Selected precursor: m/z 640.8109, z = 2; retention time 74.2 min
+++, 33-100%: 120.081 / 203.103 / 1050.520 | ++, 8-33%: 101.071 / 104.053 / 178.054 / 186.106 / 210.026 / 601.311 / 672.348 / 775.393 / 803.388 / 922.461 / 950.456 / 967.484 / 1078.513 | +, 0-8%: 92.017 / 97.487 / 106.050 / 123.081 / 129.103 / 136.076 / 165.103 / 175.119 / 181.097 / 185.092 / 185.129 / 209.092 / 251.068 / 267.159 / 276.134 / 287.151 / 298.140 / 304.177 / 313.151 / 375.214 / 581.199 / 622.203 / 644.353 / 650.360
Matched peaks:
* 101.071 = immonium Q
* 104.053 = immonium M
* 106.050 = y1
* 120.081 = immonium F
* 185.092 = y2-H2O
* 203.103 = y2
* 276.134 = FQ internal
* 287.151 = b2-NH3
* 298.140 = APE internal
* 304.177 = b2
* 313.151 = y3-H2O
* 375.214 = b3
* 601.311 = b5
* 644.353 = a6
* 672.348 = b6
* 775.393 = a7
* 803.388 = b7
* 922.461 = a8
* 950.456 = b8
* 1050.520 = a9
* 1078.513 = b9
ID: FRAPEAMFQPS
Conf.: 99%
Also possible: none in contention
Calculated mass: 1279.6019 Da
Precursor error: +4.1 ppm
Matched intensity: 75%
Cleavages seen: 8 of 10
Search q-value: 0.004
Precursor neutral mass: 1279.607 Da

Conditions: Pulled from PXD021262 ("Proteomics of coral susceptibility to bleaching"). The sample: organism: Montipora capitata; material: coral tissue and skeletal matrix. The digesting enzyme was trypsin. MS/MS on Q Exactive, fragmentation by HCD.